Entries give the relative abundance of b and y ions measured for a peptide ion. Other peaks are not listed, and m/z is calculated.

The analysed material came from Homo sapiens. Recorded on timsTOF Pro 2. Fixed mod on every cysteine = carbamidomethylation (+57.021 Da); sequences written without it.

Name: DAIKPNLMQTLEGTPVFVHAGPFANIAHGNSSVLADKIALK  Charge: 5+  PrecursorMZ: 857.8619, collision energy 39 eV
442.239; 80% (b8++)
706.366; 42% (b13++)
752.430; 64% (b7)
758.477; 48% (y7)
871.561; 86% (y8)
875.994; 100% (y17++)
883.471; 48% (b8)
985.047; 46% (y19++)
1011.529; 37% (b9)
1112.577; 44% (b10)
1166.132; 88% (y23++)

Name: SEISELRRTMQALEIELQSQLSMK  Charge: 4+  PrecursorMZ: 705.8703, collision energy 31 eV
278.153; 43% (y2)
365.185; 41% (y3)
467.755; 49% (y8++)
478.269; 46% (y4)
588.818; 41% (y10++)
606.328; 49% (y5)
666.340; 25% (b11++)
693.360; 41% (y6)
745.400; 5% (y13++)
758.401; 66% (b13++)
821.419; 38% (y7)
822.922; 100% (b14++)
879.464; 60% (b15++)
925.474; 64% (y16++)
934.503; 40% (y8)
943.986; 76% (b16++)
1000.528; 32% (b17++)
1063.545; 12% (y9)
1064.557; 27% (b18++)
1176.629; 20% (y10)

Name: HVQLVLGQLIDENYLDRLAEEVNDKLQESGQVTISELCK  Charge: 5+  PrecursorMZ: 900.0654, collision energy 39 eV
425.721; 79% (y7++)
475.255; 100% (y8++)
494.801; 59% (b9++)
611.311; 78% (y11++)
636.302; 63% (y5)
690.430; 66% (b6)
739.861; 65% (y13++)
747.451; 41% (b7)
749.386; 93% (y6)
850.434; 25% (y7)
875.510; 54% (b8)
949.502; 25% (y8)
988.594; 69% (b9)
1004.037; 71% (b17++)
1096.097; 51% (b19++)
1153.563; 66% (y20++)
1216.705; 23% (b11)

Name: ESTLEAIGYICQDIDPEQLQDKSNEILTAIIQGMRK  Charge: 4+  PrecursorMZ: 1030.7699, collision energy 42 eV
318.130; 87% (b3)
431.214; 58% (b4)
560.256; 82% (b5)
565.839; 100% (y10++)
631.293; 58% (b6)
744.377; 94% (b7)
801.399; 37% (b8)
964.462; 47% (b9)
1077.546; 54% (b10)
1130.671; 58% (y10)